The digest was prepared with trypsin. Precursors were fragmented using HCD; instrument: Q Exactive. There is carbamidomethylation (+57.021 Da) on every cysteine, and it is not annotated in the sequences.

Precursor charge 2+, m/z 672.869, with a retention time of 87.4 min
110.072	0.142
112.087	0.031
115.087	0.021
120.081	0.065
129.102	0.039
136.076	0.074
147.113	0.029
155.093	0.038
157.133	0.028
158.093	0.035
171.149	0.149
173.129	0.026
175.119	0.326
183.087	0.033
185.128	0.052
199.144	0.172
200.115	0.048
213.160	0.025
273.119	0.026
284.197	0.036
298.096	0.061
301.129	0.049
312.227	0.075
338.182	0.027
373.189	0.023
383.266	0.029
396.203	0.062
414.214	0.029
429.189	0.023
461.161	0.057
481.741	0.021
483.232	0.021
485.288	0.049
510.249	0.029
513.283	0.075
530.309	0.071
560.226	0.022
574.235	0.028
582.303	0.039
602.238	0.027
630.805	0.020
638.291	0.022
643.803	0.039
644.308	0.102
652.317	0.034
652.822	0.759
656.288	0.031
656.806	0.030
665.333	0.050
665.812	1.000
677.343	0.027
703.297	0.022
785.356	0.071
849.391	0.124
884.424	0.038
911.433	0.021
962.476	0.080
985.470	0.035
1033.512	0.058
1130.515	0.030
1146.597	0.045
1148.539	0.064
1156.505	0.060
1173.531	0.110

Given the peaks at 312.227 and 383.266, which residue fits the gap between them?
Between the peaks lies a gap of 71.039, matching alanine (A), for which the residue mass is 71.037.

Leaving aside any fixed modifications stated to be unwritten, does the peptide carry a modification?
No modifications to list.

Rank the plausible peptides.
VVLALGDYMHVK 99%

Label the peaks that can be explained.
199.144 (b2+) | 171.149 (a2+) | 110.072 (Imm-H) | 849.391 (y7+) | 962.476 (y8+) | 312.227 (b3+) | 136.076 (Imm-Y) | 1033.512 (y9+) | 1146.597 (y10+) | 129.102 (y1-H2O+) | 284.197 (VLA internal) | 383.266 (b4+) | 147.113 (y1+) | 677.343 (y5+) | 481.741 (y8++)

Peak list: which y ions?
y1, y5, y7, y8, y9 and y10.

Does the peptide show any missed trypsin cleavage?
No, none.